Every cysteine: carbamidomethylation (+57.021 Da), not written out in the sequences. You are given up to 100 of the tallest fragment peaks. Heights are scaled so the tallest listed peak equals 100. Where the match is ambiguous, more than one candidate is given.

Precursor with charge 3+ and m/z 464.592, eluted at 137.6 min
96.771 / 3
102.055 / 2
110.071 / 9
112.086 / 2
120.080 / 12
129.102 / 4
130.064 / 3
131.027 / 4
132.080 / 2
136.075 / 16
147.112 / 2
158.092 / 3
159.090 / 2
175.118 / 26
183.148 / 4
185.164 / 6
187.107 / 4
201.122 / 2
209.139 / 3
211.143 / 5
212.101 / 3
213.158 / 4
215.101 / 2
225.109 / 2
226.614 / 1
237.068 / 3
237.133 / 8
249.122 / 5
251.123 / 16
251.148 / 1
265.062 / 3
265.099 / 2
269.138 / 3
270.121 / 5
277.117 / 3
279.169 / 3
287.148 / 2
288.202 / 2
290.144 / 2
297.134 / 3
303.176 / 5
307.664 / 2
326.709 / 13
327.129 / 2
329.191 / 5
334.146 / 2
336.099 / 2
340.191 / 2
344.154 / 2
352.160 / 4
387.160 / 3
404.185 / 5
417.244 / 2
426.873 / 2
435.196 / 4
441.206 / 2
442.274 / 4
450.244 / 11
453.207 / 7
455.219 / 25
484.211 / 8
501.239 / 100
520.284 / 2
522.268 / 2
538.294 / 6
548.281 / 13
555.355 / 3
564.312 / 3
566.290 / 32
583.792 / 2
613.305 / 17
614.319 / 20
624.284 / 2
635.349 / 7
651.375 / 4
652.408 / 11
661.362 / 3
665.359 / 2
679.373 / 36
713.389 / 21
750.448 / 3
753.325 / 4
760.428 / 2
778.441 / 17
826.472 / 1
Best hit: HVDTLIVIPNDR (99%)
Elemental formula: C61H102N18O19
Monoisotopic mass: 1390.7569 Da
Explained intensity: 65%
Measured neutral mass: 1390.754 Da
Peptide ends: one end was not made by the enzyme
Order taken from the database: H1-V2
Fragment assignments: y4 (501.239); b6 (679.373); b5 (566.290); y1 (175.118); y6 (713.389); y5 (614.319); b7 (778.441); y4^2 (251.123); b5-18 (548.281); imm. H (110.071); y4-17 (484.211); b2 (237.133); b4 (453.207); IV-28 internal (185.164); a5 (538.294); y3 (404.185); IP internal (211.143); IP-28 internal (183.148); VD-28 internal (187.107); a6 (651.375); b4-18 (435.196); b3 (352.160); IV internal (213.158); a2 (209.139); y1-17 (158.092); b6-18 (661.362); a7 (750.448); y3-17 (387.160); PN internal (212.101); y5^2 (307.664); b7-18 (760.428); y2 (290.144); b6^2 (340.191); imm. R-17 (112.086); PND internal (327.129); VD internal (215.101); b3-18 (334.146); y7 (826.472)

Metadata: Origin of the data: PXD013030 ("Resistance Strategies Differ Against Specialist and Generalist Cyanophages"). Enzymatic digestion was performed using trypsin. Instrument: Q Exactive (fragmentation by HCD).